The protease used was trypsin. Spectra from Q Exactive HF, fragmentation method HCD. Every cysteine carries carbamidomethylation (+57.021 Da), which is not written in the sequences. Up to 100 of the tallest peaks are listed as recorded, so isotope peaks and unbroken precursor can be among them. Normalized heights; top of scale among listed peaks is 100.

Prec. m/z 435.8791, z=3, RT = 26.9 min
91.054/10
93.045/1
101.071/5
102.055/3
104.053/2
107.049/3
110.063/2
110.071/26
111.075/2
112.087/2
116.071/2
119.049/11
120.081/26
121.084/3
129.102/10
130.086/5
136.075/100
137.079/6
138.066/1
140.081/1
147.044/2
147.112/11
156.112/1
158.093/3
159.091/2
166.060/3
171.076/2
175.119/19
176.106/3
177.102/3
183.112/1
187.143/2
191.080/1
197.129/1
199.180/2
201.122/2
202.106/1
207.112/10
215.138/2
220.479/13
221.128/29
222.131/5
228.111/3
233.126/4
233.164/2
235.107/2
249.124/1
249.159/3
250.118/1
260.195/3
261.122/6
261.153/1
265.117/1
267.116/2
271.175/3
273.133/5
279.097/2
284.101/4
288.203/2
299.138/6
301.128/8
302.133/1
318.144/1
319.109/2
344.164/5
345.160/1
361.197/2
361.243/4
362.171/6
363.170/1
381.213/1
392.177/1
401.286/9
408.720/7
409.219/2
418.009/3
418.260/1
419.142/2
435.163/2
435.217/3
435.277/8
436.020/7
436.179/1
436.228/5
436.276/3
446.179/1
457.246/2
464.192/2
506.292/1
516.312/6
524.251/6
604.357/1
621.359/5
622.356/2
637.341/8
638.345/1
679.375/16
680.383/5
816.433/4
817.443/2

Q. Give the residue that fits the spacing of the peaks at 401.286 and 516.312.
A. The gap amounts to 115.026; the matching residue is aspartate (D) at residue mass 115.027.

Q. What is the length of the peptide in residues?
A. Peptide length = 9 residues.

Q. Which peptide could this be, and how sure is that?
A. YYYHYDLLR
Match confidence: secure, 99%

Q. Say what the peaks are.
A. 110.071 [imm H]; 111.075 [imm H isotope]; 112.087 [imm R-NH3]; 136.075 [imm Y]; 137.079 [imm Y isotope]; 158.093 [y1-NH3]; 175.119 [y1]; 271.175 [y2-NH3]; 273.133 [int. YH-CO]; 279.097 [int. YD]; 288.203 [y2]; 299.138 [a2]; 301.128 [int. YH]; 302.133 [int. YH isotope]; 392.177 [int. YDL]; 401.286 [y3]; 408.720 [y6++]; 409.219 [y6++ isotope]; 464.192 [int. YYH]; 516.312 [y4]; 679.375 [y5]; 680.383 [y5 isotope]; 816.433 [y6]; 817.443 [y6 isotope]

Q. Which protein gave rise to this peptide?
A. serine--tRNA ligase (PF3D7_0717700, Q8IBS3), residues 177 to 185.

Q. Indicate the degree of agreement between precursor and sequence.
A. Using the theoretical m/z of 435.8803, one obtains an error of -2.7 ppm.

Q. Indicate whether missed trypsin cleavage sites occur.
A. It has none.

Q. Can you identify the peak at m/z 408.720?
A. You are looking at y6++ at m/z 408.720, which corresponds to the last 6 residues (HYDLLR), charge 2+.